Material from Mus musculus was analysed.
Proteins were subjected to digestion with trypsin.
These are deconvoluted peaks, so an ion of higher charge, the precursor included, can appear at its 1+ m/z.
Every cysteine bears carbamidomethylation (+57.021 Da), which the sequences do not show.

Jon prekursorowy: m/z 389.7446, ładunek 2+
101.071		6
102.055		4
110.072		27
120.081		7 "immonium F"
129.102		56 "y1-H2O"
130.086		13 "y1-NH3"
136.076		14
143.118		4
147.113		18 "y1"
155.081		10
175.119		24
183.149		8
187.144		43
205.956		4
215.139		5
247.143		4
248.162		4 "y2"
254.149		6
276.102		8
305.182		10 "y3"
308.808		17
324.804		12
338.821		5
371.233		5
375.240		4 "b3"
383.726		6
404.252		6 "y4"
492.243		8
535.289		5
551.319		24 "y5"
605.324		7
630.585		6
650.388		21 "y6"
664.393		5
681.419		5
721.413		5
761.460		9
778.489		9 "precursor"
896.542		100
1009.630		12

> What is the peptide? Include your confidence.
KVFVGTK
Probability: 99%

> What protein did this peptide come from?
40S ribosomal protein S4 (Rps4l, Q3V1Z5), residues 128 to 134.

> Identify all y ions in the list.
y1, y2, y3, y4, y5 and y6.

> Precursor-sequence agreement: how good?
That is an error of -0.3 ppm, since the calculated m/z is 389.7447.

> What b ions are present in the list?
b3.